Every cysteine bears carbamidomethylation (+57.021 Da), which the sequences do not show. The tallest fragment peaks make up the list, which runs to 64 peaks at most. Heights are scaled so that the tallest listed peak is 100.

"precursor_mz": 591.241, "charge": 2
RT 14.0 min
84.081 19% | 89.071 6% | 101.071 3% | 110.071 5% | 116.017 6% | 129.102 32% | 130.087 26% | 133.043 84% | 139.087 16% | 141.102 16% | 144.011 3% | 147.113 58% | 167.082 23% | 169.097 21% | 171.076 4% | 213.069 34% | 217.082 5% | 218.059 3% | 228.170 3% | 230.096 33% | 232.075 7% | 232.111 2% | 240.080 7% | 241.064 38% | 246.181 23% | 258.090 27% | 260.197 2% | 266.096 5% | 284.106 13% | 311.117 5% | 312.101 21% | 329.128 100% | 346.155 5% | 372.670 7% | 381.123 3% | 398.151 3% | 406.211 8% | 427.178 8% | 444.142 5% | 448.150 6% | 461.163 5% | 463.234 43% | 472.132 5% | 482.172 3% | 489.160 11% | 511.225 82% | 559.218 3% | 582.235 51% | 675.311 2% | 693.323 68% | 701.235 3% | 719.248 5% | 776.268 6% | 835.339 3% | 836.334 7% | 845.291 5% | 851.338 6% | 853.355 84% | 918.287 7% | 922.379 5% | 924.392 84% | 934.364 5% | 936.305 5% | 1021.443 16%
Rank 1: CPACTEGCVK
Match confidence: 0.99
Modifications: only the fixed ones
Formula: C45H76N14O17S3
Monoisotopic mass: 1180.4675 Da
Matched intensity: 80%
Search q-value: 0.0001
Precursor neutral mass: 1180.467 Da
Stretches of unproven order: T5-E6
Identified fragments:
ion	m/z
Imm-K-17	84.081
y1-18	129.102
y1-17	130.087
a1	133.043
int(PA-28)	141.102
y1	147.113
int(PA)	169.097
int(GC)	218.059
y2-18	228.170
a2	230.096
int(AC)	232.075
b2-18	240.080
y2	246.181
b2	258.090
b3-18	311.117
b3	329.128
y3	406.211
y7^2	427.178
int(CTEG)	448.150
a4	461.163
y4	463.234
b4	489.160
y9^2	511.225
int(PACTE)	559.218
parent-18^2	582.235
y6-18	675.311
y6	693.323
b6-18	701.235
b6	719.248
b7	776.268
y7-18	835.339
y7-17	836.334
y7	853.355
b8-18	918.287
y8	924.392
b8	936.305
y9	1021.443

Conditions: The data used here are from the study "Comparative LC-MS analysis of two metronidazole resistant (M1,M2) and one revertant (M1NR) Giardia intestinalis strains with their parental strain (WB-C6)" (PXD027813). Organism: Giardia lamblia ATCC 50803. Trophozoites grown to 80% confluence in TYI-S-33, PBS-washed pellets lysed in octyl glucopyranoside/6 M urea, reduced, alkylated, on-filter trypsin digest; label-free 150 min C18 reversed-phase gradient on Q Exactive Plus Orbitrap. Protease: trypsin. The instrument was Q Exactive Plus, and the fragmentation method was HCD.